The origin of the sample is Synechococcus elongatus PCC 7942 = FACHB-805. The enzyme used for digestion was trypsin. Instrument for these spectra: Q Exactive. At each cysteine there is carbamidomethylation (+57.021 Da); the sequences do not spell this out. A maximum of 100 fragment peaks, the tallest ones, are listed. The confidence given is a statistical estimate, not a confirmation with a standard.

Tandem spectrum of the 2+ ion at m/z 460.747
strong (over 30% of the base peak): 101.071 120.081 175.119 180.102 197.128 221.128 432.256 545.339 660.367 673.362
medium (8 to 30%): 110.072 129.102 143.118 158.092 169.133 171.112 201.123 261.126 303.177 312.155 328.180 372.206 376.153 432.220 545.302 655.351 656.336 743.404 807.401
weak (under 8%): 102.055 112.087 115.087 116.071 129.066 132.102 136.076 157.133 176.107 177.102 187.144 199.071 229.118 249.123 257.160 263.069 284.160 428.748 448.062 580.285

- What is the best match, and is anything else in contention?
  #1 LM(ox)DIGTVR (prob. 99%)

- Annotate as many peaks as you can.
  Imm-R-NH3 at 112.087, y1-NH3 at 158.092, y1 at 175.119, b2-CH4SO at 197.128, y2-NH3 at 257.160, b2 at 261.126, b3-CH4SO at 312.155, b3 at 376.153, prec-CH4SO++ at 428.748, y4 at 432.256, y5 at 545.339, y6 at 660.367, y7-CH4SO at 743.404, y7 at 807.401

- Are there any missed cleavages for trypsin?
  No missed cleavages.

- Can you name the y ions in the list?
  y1, y4, y5, y6 and y7.